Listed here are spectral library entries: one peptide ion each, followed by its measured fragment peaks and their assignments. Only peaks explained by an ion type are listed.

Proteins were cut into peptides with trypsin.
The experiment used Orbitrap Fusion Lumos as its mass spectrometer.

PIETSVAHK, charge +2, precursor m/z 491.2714
110.071	0.20 "imm. H"
129.102	0.37 "y1-H2O+"
147.113	0.27 "y1+"
183.149	0.83 "a2+"
211.144	0.26 "b2+"
266.161	0.12 "y2-H2O+"
284.171	0.19 "y2+"
340.187	0.08 "b3+"
355.208	0.16 "y3+"
434.229	0.07 "y8-NH3++"
541.308	0.09 "y5+"
642.353	0.29 "y6+"
753.382	0.28 "y7-H2O+"
771.398	1.00 "y7+"
884.480	0.49 "y8+"
Probability: 0.99

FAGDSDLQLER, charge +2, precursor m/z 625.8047
120.081	0.56 "imm. F"
129.065	0.04 "int(AG)"
175.119	0.22 "y1+"
191.118	0.35 "a2+"
219.113	0.26 "b2+"
304.162	0.04 "y2+"
417.246	0.10 "y3+"
545.300	0.13 "y4+"
658.390	0.27 "y5+"
773.416	0.12 "y6+"
860.447	0.40 "y7+"
975.474	0.14 "y8+"
1032.495	1.00 "y9+"
1103.531	0.39 "y10+"
Probability: 0.99

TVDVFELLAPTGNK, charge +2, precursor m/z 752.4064
147.112	0.10 "y1+"
173.128	0.57 "a2+"
183.112	0.06 "b2-H2O+"
187.107	0.12 "int(VD-CO)"
201.123	0.36 "b2+"
215.103	0.10 "int(VD)"
215.139	0.09 "int(EL-CO)"
243.135	0.09 "int(EL)"
277.119	0.15 "int(FE)"
314.173	0.06 "int(VDV)"
316.151	0.56 "b3+"
318.178	0.11 "y3+"
370.174	0.08 "int(PTGN)"
387.224	0.07 "a4+"
390.205	0.14 "int(FEL)"
415.217	0.08 "b4+"
491.216	0.07 "int(DVFE)"
498.268	0.09 "y5-H2O+"
499.251	0.12 "y5-NH3+"
516.278	1.00 "y5+"
569.307	0.06 "y6-H2O+"
587.315	0.47 "y6+"
691.334	0.06 "b6+"
700.393	0.27 "y7+"
813.482	0.23 "y8+"
942.521	0.17 "y9+"
1089.591	0.29 "y10+"
1303.686	0.12 "y12+"
Probability: 0.99